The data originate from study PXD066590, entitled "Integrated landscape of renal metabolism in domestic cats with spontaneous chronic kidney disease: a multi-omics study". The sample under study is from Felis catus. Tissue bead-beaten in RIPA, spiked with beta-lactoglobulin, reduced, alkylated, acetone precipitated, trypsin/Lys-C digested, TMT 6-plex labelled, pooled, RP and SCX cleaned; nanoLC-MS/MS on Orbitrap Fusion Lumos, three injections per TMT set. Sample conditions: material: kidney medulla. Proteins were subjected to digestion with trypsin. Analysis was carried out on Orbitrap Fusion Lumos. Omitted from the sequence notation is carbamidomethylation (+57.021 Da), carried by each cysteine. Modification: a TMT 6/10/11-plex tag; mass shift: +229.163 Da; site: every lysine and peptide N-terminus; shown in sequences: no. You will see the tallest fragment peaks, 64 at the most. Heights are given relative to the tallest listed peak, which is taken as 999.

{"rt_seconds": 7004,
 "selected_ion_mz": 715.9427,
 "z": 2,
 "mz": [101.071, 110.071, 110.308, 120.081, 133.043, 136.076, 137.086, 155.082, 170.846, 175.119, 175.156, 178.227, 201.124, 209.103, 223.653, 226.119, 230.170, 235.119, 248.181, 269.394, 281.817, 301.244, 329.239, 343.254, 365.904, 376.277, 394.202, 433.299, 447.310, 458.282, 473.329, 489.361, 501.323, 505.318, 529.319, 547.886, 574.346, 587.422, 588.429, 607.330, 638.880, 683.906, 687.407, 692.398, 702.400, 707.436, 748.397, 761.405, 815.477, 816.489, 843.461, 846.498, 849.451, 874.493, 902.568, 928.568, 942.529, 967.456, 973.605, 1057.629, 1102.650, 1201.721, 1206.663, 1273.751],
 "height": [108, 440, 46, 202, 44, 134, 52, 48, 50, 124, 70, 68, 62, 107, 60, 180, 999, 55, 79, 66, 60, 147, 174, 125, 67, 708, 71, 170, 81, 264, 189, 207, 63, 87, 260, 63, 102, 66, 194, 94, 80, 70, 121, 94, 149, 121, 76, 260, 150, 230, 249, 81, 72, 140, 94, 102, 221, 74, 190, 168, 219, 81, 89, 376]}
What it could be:
  VEAWQVLK (confidence 99%)
Modifications: only the fixed ones
Elemental formula: C62[13C]8H113N13[15N]2O16
Calculated mass: 1429.8699 Da
Precursor error: +0.7 ppm
Precursor neutral mass: 1429.871 Da
Order not fixed by the main ion series: W4-Q5
Ions assigned: 101.071 imm. Q, 230.170 cleaved tag, 301.244 a1, 329.239 b1, 376.277 y1, 458.282 b2, 489.361 y2, 501.323 a3, 529.319 b3, 588.429 y3, 707.436 precursor-17^2, 843.461 b5, 902.568 y5, 942.529 b6, 973.605 y6, 1102.650 y7